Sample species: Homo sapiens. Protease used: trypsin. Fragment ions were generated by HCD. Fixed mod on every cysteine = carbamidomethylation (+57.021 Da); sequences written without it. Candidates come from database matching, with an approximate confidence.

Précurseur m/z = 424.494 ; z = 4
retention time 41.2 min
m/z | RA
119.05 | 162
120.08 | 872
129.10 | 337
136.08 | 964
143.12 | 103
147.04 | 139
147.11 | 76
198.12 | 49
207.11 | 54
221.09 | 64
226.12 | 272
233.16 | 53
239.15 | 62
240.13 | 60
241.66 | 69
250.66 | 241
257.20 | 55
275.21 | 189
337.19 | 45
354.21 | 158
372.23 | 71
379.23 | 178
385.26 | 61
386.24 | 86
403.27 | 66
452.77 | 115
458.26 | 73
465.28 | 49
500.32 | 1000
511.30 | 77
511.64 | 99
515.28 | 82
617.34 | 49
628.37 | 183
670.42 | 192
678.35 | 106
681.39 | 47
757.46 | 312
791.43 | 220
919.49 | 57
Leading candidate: YGLKSELFSGLPQKK
Confidence in the match: very high
Also possible: none
Monoisotopic mass: 1693.9403 Da; Explained intensity: 83%; Organism: Homo sapiens; Measured neutral mass: 1693.947 Da
Ions assigned: imm. F 120.08 | y(1)-H2O 129.10 | imm. Y 136.08 | y(1) 147.11 | PQ-CO internal 198.12 | b(2) 221.09 | PQ internal 226.12 | y(4)^2 250.66 | y(2)-H2O 257.20 | y(2) 275.21 | PQK internal 354.21 | y(7)^2 379.23 | y(3)-H2O 385.26 | y(3)-NH3 386.24 | y(3) 403.27 | y(8)^2 452.77 | LKSE internal 458.26 | y(4) 500.32 | y(14)^3 511.30 | y(14)^3 M+1 511.64 | y(11)^2 617.34 | y(6) 670.42 | b(6) 678.35 | y(12)^2 681.39 | y(7) 757.46 | b(7) 791.43